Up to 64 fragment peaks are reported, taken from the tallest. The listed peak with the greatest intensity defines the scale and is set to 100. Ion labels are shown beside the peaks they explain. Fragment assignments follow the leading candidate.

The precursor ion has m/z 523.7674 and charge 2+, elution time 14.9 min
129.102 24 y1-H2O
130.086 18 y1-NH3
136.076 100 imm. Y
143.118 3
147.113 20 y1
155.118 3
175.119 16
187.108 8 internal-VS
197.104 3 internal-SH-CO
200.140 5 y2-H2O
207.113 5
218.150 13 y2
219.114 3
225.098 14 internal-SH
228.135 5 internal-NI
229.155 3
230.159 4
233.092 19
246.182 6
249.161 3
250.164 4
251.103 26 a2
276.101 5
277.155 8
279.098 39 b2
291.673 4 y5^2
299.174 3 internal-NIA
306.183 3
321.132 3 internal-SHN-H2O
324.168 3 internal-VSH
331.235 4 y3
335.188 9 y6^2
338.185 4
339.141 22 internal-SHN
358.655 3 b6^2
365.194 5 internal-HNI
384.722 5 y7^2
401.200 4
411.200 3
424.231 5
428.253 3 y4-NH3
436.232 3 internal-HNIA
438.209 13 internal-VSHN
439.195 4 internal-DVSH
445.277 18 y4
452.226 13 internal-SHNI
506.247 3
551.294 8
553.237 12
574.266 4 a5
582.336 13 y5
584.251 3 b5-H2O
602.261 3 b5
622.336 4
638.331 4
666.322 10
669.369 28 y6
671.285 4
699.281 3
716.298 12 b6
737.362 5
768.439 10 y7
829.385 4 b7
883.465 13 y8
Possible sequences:
#1 YDVSHNIAK, high
PTMs: none | Error: +0.9 ppm | Matched intensity: 76% | Source protein: RNA-splicing ligase RtcB homolog (RTCB, Q9Y3I0) | Protein's organism: Homo sapiens | Observed mass: 1045.520 Da

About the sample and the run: Material from Homo sapiens was analysed. Fragmentation = HCD.